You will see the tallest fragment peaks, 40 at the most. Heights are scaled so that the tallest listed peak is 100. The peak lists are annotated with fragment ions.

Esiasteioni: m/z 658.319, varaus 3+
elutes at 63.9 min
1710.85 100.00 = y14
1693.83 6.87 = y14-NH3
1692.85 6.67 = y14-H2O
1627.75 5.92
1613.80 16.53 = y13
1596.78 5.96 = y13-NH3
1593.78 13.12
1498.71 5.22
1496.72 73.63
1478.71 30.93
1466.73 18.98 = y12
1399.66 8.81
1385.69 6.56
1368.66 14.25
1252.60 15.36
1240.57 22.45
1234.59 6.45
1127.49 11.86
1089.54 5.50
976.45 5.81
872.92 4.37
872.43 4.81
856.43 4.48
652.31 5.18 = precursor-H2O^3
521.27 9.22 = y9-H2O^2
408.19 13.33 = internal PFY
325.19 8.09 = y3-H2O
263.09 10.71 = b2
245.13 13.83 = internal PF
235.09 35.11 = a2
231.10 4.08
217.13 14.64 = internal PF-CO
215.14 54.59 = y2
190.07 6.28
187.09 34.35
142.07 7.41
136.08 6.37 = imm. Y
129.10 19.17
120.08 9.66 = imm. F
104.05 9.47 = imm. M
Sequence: MMPFYLMKDCEIKQPV [90%]
Modified residues: none
Formula: C89H141N19O23S4
Explained intensity: 53%
Bond coverage: 4 of 15
Species: Bos taurus
Measured neutral mass: 1971.935 Da

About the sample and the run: The material is from Bos taurus. The peptides were measured without protease digestion.